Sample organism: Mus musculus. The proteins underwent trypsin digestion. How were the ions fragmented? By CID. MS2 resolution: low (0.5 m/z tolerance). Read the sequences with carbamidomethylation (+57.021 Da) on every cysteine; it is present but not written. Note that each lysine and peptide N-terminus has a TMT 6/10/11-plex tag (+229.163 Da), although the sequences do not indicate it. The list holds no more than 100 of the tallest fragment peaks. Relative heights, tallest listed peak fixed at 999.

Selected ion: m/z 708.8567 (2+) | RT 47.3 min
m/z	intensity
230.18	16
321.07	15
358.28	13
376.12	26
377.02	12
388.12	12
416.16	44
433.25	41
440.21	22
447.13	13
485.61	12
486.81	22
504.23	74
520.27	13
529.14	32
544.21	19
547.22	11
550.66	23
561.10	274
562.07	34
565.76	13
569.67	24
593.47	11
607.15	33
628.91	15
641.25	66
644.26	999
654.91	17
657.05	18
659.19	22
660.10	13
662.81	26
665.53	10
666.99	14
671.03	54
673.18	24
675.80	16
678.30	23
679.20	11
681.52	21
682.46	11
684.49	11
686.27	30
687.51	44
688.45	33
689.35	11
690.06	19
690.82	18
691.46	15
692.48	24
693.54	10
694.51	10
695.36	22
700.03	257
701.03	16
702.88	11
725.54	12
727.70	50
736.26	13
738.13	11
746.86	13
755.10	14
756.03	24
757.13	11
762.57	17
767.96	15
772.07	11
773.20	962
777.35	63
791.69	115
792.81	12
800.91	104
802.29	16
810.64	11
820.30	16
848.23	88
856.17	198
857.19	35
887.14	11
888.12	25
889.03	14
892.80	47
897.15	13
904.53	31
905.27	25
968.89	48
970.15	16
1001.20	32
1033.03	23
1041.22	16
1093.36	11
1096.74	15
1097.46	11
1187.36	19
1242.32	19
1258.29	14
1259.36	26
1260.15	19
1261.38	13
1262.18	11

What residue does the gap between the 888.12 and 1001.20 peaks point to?
Between the peaks lies a gap of 113.08, matching leucine or isoleucine (L/I), for which the residue mass is 113.08.

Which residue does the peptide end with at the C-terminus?
Arginine, written R.

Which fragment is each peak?
561.10 (y5+), 773.20 (y7+ +PD), 888.12 (y8+ +D), 1001.20 (y9+ +L), 416.16 (b1+ +W), 529.14 (b2+ +L), 644.26 (b3+ +D), 856.17 (b5+ +PD), 659.19 (y6-NH3+), 700.03 (precursor-H2O++), 562.07 (y5+ iso1), 857.19 (b5+ iso1), 889.03 (y8+ iso1)

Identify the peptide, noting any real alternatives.
WLDPDNSANR, confident

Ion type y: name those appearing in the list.
y5, y7, y8 and y9.

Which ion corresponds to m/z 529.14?
The m/z 529.14 peak is b2+, meaning the first 2 residues (WL), charge 1+.

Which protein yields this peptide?
Protein ecdysoneless homolog (Ecd, Q9CS74), residues 128 to 137.